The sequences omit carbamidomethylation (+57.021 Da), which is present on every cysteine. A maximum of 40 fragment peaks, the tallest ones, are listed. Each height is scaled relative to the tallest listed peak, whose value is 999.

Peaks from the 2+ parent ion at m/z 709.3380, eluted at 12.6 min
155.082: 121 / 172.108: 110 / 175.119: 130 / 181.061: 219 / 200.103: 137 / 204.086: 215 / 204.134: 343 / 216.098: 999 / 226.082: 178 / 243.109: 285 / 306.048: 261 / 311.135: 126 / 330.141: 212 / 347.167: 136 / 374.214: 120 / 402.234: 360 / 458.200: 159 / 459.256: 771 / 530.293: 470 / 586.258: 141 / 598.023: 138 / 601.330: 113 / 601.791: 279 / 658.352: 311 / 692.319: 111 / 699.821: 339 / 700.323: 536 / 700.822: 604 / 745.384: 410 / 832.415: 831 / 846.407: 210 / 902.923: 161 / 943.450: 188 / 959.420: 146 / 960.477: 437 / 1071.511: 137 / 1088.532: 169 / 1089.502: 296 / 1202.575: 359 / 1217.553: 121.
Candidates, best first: {"SQNQQSSGAAGPTGK": 0.99}
PTMs: none | Measured neutral mass: 1416.661 Da | Termini: one end was not made by the enzyme | Stretches of unproven order: S1-Q2, P12-T13, G14-K15
Fragment matches:
* 216.098 = b2
* 832.415 = y10
* 459.256 = y5
* 700.822 = prec-NH3^2
* 530.293 = y6
* 960.477 = y11
* 745.384 = y9
* 402.234 = y4
* 1202.575 = y13
* 204.134 = y2
* 658.352 = y8
* 243.109 = int. QN
* 601.791 = y13^2
* 330.141 = b3
* 943.450 = y11-NH3
* 1088.532 = y12
* 458.200 = b4
* 959.420 = b10
* 586.258 = b5
* 200.103 = int. GAA
* 1071.511 = y12-NH3
* 155.082 = int. GP
* 601.330 = y7

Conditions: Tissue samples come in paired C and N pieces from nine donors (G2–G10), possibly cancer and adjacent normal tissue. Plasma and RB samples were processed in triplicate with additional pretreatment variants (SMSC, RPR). The sample was digested using trypsin. The data were collected using HCD fragmentation.